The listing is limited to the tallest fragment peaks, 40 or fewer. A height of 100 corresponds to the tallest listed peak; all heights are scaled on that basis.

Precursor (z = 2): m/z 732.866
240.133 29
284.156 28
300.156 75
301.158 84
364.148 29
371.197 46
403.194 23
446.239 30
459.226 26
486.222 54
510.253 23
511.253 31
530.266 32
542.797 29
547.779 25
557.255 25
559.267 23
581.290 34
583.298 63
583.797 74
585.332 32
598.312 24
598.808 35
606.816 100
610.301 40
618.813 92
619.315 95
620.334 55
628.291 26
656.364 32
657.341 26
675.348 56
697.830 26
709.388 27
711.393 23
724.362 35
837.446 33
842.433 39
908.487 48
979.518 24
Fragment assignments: 300.156 (b3); 371.197 (b7²⁺); 583.298 (y10²⁺); 583.797 (y10²⁺ 13C); 610.301 (b6-H2O); 618.813 (y11²⁺); 619.315 (y11²⁺ 13C); 675.348 (y12²⁺); 724.362 (y6); 837.446 (y7); 842.433 (b8)
Suggested sequence: DLAGRDLTESLM[Oxidation]K
Match probability: 0.90
Chemical formula: C60H105N17O23S
Theoretical neutral mass: 1463.7290 Da
Bonds covered: 6 of 12
Specificity: one end was not made by the enzyme
Order taken from the database: G4-D6, E9-K13

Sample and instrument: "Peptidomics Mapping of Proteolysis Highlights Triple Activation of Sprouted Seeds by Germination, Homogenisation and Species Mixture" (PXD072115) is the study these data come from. The study examines how germination, homogenisation of sprouts and co-incubation of homogenates from different species enhance proteolysis of seed proteins. Peptides released from chickpea, lentil, mung bean and broccoli were profiled in soaked seeds, sprouted seeds, and homogenised sprouts incubated alone or mixed with other species. Endogenous peptides loaded on EvoTips; EvoSep One 30 samples-per-day method on a C18 Endurance column (15 cm), 44 min gradient; timsTOF Pro positive mode with TIMS and PASEF data-dependent acquisition, m/z 100-1700. Tandem mass spectra were obtained on timsTOF Pro.